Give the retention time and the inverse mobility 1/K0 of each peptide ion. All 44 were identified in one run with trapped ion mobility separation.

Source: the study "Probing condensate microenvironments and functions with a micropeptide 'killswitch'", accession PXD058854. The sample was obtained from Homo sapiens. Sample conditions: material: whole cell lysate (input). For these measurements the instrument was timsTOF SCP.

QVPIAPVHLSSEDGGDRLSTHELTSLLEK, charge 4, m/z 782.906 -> 1/K0 0.983, RT 44.1 min
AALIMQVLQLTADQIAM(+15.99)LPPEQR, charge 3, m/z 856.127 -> 1/K0 1.059, RT 64.0 min
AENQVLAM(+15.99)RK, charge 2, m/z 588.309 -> 1/K0 0.891, RT 12.4 min
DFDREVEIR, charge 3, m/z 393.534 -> 1/K0 0.720, RT 24.2 min
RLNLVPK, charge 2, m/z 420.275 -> 1/K0 0.779, RT 20.1 min
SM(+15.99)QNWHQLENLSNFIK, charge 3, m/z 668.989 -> 1/K0 0.841, RT 44.4 min
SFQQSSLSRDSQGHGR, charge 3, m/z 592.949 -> 1/K0 0.836, RT 12.7 min
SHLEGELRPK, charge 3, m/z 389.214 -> 1/K0 0.719, RT 13.4 min
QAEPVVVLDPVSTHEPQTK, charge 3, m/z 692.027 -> 1/K0 0.873, RT 34.3 min
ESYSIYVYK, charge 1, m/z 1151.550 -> 1/K0 1.428, RT 30.4 min
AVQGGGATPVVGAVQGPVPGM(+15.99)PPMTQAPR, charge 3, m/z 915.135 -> 1/K0 1.168, RT 37.8 min
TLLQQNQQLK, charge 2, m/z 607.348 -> 1/K0 0.923, RT 22.1 min
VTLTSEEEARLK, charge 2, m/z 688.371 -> 1/K0 1.031, RT 22.0 min
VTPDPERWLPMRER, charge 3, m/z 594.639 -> 1/K0 0.854, RT 36.0 min
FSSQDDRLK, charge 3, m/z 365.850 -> 1/K0 0.676, RT 13.3 min
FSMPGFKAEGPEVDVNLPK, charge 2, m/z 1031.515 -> 1/K0 1.196, RT 44.2 min
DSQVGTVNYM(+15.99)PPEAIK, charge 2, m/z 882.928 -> 1/K0 1.068, RT 30.3 min
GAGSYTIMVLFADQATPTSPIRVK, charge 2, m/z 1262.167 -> 1/K0 1.415, RT 53.9 min
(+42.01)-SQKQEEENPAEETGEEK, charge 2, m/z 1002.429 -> 1/K0 1.133, RT 13.9 min
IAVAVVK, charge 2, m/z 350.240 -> 1/K0 0.671, RT 32.8 min
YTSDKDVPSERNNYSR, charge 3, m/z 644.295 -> 1/K0 0.867, RT 12.6 min
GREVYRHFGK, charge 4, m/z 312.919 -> 1/K0 0.660, RT 11.4 min
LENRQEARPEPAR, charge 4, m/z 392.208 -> 1/K0 0.739, RT 11.1 min
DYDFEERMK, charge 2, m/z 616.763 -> 1/K0 0.928, RT 23.8 min
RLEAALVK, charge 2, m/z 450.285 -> 1/K0 0.823, RT 18.7 min
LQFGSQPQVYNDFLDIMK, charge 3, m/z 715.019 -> 1/K0 0.940, RT 57.7 min
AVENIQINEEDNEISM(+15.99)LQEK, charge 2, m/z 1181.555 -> 1/K0 1.265, RT 37.0 min
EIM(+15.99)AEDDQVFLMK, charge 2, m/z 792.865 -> 1/K0 1.035, RT 38.7 min
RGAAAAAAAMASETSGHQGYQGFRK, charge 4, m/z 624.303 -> 1/K0 0.912, RT 23.7 min
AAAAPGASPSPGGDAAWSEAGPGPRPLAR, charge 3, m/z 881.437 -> 1/K0 1.006, RT 31.0 min
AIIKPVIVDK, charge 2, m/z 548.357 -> 1/K0 0.925, RT 27.2 min
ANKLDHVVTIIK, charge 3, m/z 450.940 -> 1/K0 0.802, RT 27.1 min
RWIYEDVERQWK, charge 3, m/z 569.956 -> 1/K0 0.844, RT 34.3 min
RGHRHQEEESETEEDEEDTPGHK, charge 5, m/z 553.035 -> 1/K0 0.819, RT 10.8 min
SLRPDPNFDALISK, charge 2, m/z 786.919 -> 1/K0 1.056, RT 38.1 min
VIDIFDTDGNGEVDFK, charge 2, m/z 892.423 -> 1/K0 1.112, RT 46.9 min
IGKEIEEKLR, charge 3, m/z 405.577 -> 1/K0 0.720, RT 19.9 min
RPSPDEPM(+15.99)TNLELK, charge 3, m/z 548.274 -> 1/K0 0.777, RT 23.1 min
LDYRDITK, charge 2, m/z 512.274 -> 1/K0 0.846, RT 22.5 min
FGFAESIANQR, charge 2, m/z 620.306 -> 1/K0 0.921, RT 33.1 min
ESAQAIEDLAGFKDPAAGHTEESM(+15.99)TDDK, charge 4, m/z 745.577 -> 1/K0 0.987, RT 36.9 min
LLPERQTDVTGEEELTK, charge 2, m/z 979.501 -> 1/K0 1.180, RT 26.4 min
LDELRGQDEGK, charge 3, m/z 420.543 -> 1/K0 0.729, RT 13.0 min
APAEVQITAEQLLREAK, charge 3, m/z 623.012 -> 1/K0 0.917, RT 43.3 min